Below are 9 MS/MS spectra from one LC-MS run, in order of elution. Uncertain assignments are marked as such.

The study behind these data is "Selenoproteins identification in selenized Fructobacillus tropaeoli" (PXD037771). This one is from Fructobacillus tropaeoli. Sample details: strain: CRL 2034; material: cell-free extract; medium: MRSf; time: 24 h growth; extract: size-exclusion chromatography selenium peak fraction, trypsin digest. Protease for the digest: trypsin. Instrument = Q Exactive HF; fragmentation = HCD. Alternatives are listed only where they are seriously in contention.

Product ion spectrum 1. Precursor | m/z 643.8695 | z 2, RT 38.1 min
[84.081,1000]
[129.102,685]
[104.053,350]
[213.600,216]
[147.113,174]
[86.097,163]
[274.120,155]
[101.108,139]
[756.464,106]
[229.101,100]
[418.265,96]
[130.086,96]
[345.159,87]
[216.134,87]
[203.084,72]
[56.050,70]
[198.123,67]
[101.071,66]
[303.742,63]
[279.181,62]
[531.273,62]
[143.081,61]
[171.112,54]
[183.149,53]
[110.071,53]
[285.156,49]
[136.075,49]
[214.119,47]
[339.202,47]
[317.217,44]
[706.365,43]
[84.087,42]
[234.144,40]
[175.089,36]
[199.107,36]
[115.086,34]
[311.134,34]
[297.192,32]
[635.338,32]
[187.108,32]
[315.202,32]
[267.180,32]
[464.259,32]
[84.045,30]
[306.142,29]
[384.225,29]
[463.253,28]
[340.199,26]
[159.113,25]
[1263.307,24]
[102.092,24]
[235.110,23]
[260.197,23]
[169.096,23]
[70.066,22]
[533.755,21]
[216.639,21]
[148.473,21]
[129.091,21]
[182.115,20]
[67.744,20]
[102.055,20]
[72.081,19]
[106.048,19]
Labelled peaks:
147.113	y(1) +K
260.197	y(2) +I
317.217	y(3) +G
418.265	y(4) +T
756.464	y(7) +PLQ
216.134	b(2) +KS
315.202	b(3) +V
531.273	b(5) +SE
129.102	y(1)-H2O
130.086	y(1)-NH3
198.123	b(2)-H2O
199.107	b(2)-NH3
297.192	b(3)-H2O
384.225	b(4)-H2O
101.108	a(1)
339.202	PLQ internal
70.066	immonium P
72.081	immonium V
84.045	immonium E-H2O
84.081	immonium K-NH3
86.097	immonium L/I
101.071	immonium Q
102.055	immonium E
Potential peptides:
1) KSVSEPLQTGIK | 99%
Probable second peptide in the scan: AAMAAYATATQSK, 2+, precursor 642.82. Ions: b(2) 143.081, y(2) 234.144, b(3) 274.120, b(4) 345.159, y(4) 463.253, y(6) 635.338

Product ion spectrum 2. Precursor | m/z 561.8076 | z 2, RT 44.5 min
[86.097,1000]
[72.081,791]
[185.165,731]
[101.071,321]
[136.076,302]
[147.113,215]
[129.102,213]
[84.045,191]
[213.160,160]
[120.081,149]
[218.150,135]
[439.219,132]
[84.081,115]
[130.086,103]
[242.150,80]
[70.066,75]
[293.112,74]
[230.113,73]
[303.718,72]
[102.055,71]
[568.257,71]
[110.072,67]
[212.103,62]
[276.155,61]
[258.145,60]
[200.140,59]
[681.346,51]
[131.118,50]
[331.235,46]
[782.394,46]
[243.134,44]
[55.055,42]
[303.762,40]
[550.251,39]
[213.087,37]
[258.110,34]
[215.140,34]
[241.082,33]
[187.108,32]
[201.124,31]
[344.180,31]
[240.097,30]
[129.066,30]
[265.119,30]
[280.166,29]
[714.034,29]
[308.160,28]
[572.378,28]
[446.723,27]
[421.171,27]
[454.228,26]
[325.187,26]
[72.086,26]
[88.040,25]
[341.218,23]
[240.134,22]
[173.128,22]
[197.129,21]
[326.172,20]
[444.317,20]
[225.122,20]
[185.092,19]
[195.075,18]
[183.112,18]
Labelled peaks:
147.113	y(1) +K
276.155	y(2) +E
439.219	y(3) +Y
568.257	y(4) +E
681.346	y(5) +L
782.394	y(6) +T
213.160	b(2) +VL
341.218	b(3) +Q
129.102	y(1)-H2O
130.086	y(1)-NH3
258.145	y(2)-H2O
550.251	y(4)-H2O
446.723	y(7)-H2O^2
185.165	a(2)
197.129	TL-H2O internal
212.103	QT-H2O internal
215.140	TL internal
225.122	LE-H2O internal
230.113	QT internal
242.150	LQ internal
243.134	LE internal
265.119	EY-CO internal
293.112	EY internal
326.172	TLE-H2O internal
344.180	TLE internal
72.081	immonium V
84.045	immonium E-H2O
84.081	immonium K-NH3
86.097	immonium L/I
101.071	immonium Q
102.055	immonium E
136.076	immonium Y
Potential peptides:
1) VLQTLEYEK | 99%

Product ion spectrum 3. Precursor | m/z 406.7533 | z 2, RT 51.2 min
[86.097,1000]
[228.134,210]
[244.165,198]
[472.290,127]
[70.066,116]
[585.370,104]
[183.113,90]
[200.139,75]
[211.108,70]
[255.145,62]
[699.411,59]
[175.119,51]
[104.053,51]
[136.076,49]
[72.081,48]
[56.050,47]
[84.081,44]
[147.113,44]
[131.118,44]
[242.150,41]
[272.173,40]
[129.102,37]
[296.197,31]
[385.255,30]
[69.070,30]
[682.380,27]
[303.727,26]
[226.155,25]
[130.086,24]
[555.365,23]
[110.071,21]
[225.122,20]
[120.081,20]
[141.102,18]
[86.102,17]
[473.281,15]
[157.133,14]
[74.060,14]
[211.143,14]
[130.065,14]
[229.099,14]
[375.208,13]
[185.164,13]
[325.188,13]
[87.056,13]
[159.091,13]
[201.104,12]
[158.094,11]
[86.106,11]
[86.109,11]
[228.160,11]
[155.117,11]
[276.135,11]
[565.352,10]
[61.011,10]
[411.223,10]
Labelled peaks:
175.119	y(1) +R
272.173	y(2) +P
385.255	y(3) +L
585.370	y(5) +SI
228.134	b(2) +VQ
158.094	y(1)-NH3
255.145	y(2)-NH3
211.108	b(2)-NH3
411.223	b(4)-NH3
200.139	a(2)
211.143	LP internal
70.066	immonium P
72.081	immonium V
86.097	immonium L/I
Potential peptides:
1) VQSILPR | 80%
2) VQISLPR | 10%

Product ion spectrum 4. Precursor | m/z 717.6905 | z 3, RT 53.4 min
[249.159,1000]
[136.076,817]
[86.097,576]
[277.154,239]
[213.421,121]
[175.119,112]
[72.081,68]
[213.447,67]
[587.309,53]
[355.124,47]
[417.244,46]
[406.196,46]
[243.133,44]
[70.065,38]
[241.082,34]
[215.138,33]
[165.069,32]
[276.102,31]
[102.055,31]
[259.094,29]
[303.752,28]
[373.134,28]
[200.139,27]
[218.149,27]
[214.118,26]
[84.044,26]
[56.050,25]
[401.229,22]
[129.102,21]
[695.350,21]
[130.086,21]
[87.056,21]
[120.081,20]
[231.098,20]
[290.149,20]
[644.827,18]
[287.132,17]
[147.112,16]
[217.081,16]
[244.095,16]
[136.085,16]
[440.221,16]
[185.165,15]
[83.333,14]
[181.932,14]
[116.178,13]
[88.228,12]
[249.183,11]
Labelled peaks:
175.119	y(1) +R
417.244	y(3) +IE
401.229	y(6)^2 +RVE
587.309	y(10)^2
644.827	y(11)^2 +D
695.350	y(12)^2 +T
277.154	b(2) +YI
406.196	b(3) +E
287.132	y(2)-NH3
249.159	a(2)
215.138	LT internal
217.081	TD internal
231.098	EE-CO internal
241.082	EE-H2O internal
243.133	IE internal
259.094	EE internal
355.124	EEN-H2O internal
373.134	EEN internal
72.081	immonium V
84.044	immonium E-H2O
86.097	immonium L/I
87.056	immonium N
102.055	immonium E
136.076	immonium Y
Potential peptides:
1) YIEENLTDASVDRVEIER | 90%

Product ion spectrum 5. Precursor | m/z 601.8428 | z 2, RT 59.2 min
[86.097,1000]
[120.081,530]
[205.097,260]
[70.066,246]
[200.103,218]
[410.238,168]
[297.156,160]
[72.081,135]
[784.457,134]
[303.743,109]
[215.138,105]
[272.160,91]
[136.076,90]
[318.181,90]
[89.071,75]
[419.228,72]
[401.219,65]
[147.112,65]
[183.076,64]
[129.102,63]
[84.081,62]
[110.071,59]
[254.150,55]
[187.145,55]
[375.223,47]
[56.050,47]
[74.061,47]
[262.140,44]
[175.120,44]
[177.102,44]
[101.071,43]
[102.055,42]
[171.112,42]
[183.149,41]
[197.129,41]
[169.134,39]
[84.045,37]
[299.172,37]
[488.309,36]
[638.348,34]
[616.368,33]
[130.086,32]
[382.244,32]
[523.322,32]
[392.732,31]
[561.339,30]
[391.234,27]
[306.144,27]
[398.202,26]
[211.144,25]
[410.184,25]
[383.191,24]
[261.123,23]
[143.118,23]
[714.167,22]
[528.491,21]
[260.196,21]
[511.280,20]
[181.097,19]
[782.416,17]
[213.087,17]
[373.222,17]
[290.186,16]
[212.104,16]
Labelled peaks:
147.112	y(1) +K
262.140	y(2) +D
375.223	y(3) +I
488.309	y(4) +I
616.368	y(5) +Q
784.457	y(7) +PA
392.732	y(7)^2
205.097	b(2) +FG
318.181	b(3) +L
419.228	b(4) +T
129.102	y(1)-H2O
130.086	y(1)-NH3
401.219	b(4)-H2O
177.102	a(2)
290.186	a(3)
391.234	a(4)
143.118	GL-CO internal
171.112	GL internal
187.145	LT-CO internal
197.129	LT-H2O internal
200.103	AQ internal
215.138	LT internal
254.150	GLT-H2O internal
272.160	GLT internal
297.156	PAQ internal
398.202	TPAQ internal
410.238	PAQI internal
523.322	PAQII internal
638.348	PAQIID internal
70.066	immonium P
74.061	immonium T
84.045	immonium Q-NH3
84.081	immonium K-NH3
86.097	immonium L/I
101.071	immonium Q
120.081	immonium F
Potential peptides:
1) FGLTPAQIIDK | 99%

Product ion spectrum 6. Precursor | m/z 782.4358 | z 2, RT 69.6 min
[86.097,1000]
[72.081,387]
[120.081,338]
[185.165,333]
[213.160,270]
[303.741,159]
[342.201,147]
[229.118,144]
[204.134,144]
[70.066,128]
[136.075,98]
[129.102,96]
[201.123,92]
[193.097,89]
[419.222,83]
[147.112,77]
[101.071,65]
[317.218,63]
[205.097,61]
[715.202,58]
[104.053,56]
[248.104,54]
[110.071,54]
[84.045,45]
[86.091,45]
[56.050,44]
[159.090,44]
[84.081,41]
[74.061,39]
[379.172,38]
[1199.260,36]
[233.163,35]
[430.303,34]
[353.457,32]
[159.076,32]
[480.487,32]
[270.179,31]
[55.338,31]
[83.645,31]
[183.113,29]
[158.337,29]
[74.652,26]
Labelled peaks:
147.112	y(1) +K
204.134	y(2) +G
317.218	y(3) +L
430.303	y(4) +L
213.160	b(2) +VL
129.102	y(1)-H2O
185.165	a(2)
159.076	SA internal
205.097	FG internal
72.081	immonium V
74.061	immonium T
84.045	immonium E-H2O
84.081	immonium K-NH3
86.097	immonium L/I
120.081	immonium F
Potential peptides:
1) VLFGSATIEDTLLGK | 90%

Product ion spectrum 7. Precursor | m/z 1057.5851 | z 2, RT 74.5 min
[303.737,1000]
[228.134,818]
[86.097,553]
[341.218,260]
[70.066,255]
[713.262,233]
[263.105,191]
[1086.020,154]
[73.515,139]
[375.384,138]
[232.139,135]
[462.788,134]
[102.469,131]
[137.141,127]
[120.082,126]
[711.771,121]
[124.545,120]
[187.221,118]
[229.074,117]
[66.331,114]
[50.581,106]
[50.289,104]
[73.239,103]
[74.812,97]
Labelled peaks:
232.139	y(2) +GR
228.134	b(2) +LN
341.218	b(3) +I
86.097	immonium L/I
120.082	immonium F
Potential peptides:
1) LNIANQNIVLVDDVLFTGR | 60%

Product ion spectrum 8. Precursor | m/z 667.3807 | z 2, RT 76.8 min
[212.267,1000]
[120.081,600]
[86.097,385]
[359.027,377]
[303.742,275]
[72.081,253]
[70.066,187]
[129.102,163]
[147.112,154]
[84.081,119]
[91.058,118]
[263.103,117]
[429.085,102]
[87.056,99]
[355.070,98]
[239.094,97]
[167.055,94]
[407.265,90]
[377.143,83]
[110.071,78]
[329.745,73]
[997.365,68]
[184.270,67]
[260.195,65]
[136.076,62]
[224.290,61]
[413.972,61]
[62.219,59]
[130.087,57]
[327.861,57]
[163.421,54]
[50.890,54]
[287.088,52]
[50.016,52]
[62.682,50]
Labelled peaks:
147.112	y(1) +K
260.195	y(2) +L
407.265	y(3) +F
263.103	b(2) +FD
377.143	b(3) +N
129.102	y(1)-H2O
130.087	y(1)-NH3
70.066	immonium P
84.081	immonium K-NH3
86.097	immonium L/I
87.056	immonium N
120.081	immonium F
Potential peptides:
1) FDNNPLLLFLK | 99%

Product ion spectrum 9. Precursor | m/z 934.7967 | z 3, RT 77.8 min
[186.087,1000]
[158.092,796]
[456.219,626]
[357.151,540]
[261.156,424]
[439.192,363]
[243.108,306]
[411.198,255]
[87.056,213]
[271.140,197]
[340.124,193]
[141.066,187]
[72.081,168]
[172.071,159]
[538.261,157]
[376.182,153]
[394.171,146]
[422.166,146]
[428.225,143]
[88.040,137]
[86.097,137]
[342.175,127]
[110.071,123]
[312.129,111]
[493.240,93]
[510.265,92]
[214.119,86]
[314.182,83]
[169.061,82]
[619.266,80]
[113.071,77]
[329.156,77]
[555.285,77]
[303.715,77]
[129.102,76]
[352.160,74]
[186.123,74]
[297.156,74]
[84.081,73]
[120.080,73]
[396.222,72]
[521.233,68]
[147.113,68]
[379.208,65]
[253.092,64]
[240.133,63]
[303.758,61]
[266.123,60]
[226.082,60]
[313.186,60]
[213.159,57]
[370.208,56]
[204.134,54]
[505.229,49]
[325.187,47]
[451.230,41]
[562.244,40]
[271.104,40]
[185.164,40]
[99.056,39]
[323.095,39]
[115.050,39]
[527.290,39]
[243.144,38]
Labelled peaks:
147.113	y(1) +K
204.134	y(2) +G
261.156	y(3) +G
376.182	y(4) +D
505.229	y(5) +E
562.244	y(6) +G
619.266	y(7) +G
186.087	b(2) +NA
243.108	b(3) +G
357.151	b(4) +N
456.219	b(5) +V
555.285	b(6) +V
129.102	y(1)-H2O
186.123	y(2)-H2O
243.144	y(3)-H2O
169.061	b(2)-NH3
226.082	b(3)-NH3
340.124	b(4)-NH3
439.192	b(5)-NH3
538.261	b(6)-NH3
87.056	a(1)
158.092	a(2)
329.156	a(4)
428.225	a(5)
527.290	a(6)
115.050	GG internal
172.071	GN internal
185.164	VL-CO internal
213.159	VL internal
214.119	NV internal
266.123	HQ internal
271.140	GNV internal
313.186	NVV internal
342.175	AGNV internal
370.208	GNVV internal
379.208	IHQ internal
72.081	immonium V
84.081	immonium K-NH3
86.097	immonium L/I
88.040	immonium D
110.071	immonium H
120.080	immonium F
Potential peptides:
1) NAGNVVLFFDEIHQILGAGSTGGEDGGK | 90%